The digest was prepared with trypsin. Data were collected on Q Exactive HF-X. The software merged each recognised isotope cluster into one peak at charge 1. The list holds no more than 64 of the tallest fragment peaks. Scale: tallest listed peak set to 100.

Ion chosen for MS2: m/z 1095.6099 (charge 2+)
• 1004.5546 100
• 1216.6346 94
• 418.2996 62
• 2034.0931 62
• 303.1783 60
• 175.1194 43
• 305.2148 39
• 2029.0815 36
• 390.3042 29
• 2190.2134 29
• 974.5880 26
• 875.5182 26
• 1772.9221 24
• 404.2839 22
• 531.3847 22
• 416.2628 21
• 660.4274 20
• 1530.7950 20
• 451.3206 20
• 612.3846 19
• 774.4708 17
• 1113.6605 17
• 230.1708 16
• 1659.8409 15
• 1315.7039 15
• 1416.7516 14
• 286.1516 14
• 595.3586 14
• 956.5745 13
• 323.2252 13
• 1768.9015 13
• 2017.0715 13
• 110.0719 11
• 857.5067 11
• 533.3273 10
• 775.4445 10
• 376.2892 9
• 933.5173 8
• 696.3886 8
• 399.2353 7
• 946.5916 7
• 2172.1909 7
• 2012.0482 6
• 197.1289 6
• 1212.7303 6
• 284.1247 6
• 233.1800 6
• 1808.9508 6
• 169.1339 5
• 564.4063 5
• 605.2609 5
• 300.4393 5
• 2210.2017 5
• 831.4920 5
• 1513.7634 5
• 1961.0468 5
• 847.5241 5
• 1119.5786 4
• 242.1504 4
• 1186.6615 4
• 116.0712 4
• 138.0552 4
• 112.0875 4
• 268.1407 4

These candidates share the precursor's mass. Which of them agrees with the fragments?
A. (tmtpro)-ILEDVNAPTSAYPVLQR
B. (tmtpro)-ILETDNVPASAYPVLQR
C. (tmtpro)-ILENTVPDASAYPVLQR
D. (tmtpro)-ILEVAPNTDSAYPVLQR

The answer is C, (tmtpro)-ILENTVPDASAYPVLQR. Matching b and y ions: 12 for A, 14 for B, 21 for C and 12 for D.

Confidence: 99%
Peaks accounted for:
112.0875: imm R-NH3
169.1339: internal VP-CO
175.1194: y(1)
197.1289: internal VP
242.1504: internal LQ
284.1247: internal PDA
286.1516: y(2)-NH3
303.1783: y(2)
305.2148: tag ion
390.3042: a(1)
399.2353: y(3)-NH3
416.2628: y(3)
418.2996: b(1)
531.3847: b(2)
595.3586: y(5)-NH3
605.2609: internal PDASAY
612.3846: y(5)
660.4274: b(3)
774.4708: b(4)
775.4445: y(6)
847.5241: a(5)
857.5067: b(5)-H2O
875.5182: b(5)
933.5173: y(8)
946.5916: a(6)
956.5745: b(6)-H2O
974.5880: b(6)
1004.5546: y(9)
1119.5786: y(10)
1186.6615: b(8)
1216.6346: y(11)
1315.7039: y(12)
1416.7516: y(13)
1513.7634: y(14)-NH3
1530.7950: y(14)
1659.8409: y(15)
1772.9221: y(16)
2190.2134: precursor